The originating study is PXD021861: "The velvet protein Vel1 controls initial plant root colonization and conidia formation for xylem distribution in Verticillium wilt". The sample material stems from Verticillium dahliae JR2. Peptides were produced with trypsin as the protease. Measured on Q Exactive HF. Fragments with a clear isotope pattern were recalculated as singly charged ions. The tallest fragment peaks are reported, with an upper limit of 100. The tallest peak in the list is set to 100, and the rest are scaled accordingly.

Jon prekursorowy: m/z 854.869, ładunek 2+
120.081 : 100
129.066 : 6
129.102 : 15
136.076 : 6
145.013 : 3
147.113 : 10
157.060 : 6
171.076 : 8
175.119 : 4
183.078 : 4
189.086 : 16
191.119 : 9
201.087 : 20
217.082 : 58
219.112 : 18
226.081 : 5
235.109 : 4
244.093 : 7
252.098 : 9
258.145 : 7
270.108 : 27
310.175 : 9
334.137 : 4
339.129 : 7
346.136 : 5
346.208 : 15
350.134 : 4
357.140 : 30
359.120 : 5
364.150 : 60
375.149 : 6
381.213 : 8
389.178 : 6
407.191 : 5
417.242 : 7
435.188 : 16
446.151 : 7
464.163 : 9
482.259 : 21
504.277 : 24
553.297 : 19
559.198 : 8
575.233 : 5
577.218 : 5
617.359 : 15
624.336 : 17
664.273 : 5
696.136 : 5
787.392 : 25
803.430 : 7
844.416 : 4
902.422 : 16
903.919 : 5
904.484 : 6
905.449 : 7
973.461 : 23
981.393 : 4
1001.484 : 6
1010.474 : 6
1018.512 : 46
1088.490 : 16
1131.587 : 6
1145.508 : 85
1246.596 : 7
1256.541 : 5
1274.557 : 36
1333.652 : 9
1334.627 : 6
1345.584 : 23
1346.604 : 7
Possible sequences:
* TDFAEGDADYAATAYK, almost certain
Elemental formula: C75H105N17O29; Theoretical neutral mass: 1707.7264 Da; Neutral mass: 1707.723 Da; Residues the ladder does not order: T1-D2
Peak annotations:
120.081 → imm. F
129.102 → y1-H2O
136.076 → imm. Y
147.113 → y1
183.078 → int AE-H2O
189.086 → a2
191.119 → int FA-CO
201.087 → int AE
217.082 → b2
219.112 → int FA
235.109 → int YA
244.093 → int GDA
310.175 → y2
334.137 → int DFA
346.136 → b3-H2O
350.134 → int ADY
359.120 → int GDAD
364.150 → b3
381.213 → y3
407.191 → a4
435.188 → b4
482.259 → y4
553.297 → y5
624.336 → y6
787.392 → y7
902.422 → y8
973.461 → y9
1088.490 → y10
1145.508 → y11
1256.541 → y12-H2O
1274.557 → y12
1345.584 → y13